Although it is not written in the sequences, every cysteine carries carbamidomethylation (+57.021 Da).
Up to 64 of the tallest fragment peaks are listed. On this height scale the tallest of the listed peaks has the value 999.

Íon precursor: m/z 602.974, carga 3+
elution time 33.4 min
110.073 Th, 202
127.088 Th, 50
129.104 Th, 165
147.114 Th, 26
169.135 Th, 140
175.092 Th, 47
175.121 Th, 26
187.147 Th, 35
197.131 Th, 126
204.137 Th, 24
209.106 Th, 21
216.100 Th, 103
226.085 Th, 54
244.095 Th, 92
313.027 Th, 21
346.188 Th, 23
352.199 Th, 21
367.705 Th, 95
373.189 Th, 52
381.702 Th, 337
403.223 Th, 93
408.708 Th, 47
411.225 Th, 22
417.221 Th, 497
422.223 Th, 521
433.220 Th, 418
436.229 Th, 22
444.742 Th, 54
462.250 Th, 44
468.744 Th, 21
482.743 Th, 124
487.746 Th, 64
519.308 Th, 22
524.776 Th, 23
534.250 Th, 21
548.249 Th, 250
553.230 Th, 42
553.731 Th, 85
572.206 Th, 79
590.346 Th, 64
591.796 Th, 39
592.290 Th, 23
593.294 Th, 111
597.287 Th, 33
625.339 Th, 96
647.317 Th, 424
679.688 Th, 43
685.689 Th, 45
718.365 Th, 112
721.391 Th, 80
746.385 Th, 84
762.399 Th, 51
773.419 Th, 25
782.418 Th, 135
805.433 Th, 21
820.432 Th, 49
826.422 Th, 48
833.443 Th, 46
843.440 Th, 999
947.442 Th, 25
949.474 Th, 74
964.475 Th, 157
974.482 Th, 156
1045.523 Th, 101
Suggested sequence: NEKGPVHAMPVVDSGNR
Match confidence: 99%
Calculated mass: 1805.8843 Da
Explained intensity: 79%
Bond coverage: 12 of 16
Protein's organism: Homo sapiens
Precursor neutral mass: 1805.900 Da
Stretches of unproven order: N1-E2, G4-V6, G15-N16
Assignments:
- imm(H), 110.07
- int(PV-CO), 169.14
- y1, 175.12
- int(PV), 197.13
- int(HA), 209.11
- a2, 216.10
- b2-H2O, 226.09
- b2, 244.10
- y3, 346.19
- b7-NH3^2, 373.19
- b7^2, 381.70
- b8-NH3^2, 408.71
- int(PVVD), 411.23
- b8^2, 417.22
- y8^2, 422.22
- y4, 433.22
- b9^2, 482.74
- y9^2, 487.75
- y5, 548.25
- y11^2, 591.80
- b6, 625.34
- y6, 647.32
- y14^2, 718.37
- y7, 746.39
- b7, 762.40
- y15-H2O^2, 773.42
- y15^2, 782.42
- y8-NH3, 826.42
- b8, 833.44
- y8, 843.44
- b9-NH3, 947.44
- b9, 964.48
- y9, 974.48
- y10, 1045.52

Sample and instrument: The sample was obtained from Homo sapiens. The fragmentation method was HCD.